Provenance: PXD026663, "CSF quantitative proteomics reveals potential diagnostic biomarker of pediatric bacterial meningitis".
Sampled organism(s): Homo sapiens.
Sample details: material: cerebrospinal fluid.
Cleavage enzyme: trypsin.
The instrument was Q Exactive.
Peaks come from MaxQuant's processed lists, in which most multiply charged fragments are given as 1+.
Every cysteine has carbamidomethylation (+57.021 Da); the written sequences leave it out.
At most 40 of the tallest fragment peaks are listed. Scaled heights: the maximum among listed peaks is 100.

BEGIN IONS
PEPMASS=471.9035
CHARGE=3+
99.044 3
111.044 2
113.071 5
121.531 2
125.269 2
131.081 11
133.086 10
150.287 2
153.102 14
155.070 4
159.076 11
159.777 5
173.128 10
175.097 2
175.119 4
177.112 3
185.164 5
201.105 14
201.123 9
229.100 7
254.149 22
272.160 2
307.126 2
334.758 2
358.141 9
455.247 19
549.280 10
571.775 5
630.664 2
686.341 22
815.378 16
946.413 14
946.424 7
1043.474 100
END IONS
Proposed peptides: {"ASLVPMEHCITR": "high, 99%"}
PTMs: only the fixed ones
Formula: C59H100N18O18S2
Precursor error: -1.3 ppm
Explained intensity: 72%
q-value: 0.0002
Organism: Homo sapiens
Precursor neutral mass: 1412.689 Da
Residues whose order the peaks leave open: A1-S2, C9-T11
Annotation: 175.12 is y1; 549.28 is y4; 686.34 is y5; 815.38 is y6; 946.42 is y7; 1043.47 is y8; 571.78 is y9²⁺; 159.08 is b2; 272.16 is b3; 254.15 is b3-H2O; 131.08 is a2; 173.13 is int. SL-CO; 201.11 is int. PM-CO; 201.12 is int. SL; 229.10 is int. PM; 358.14 is int. PME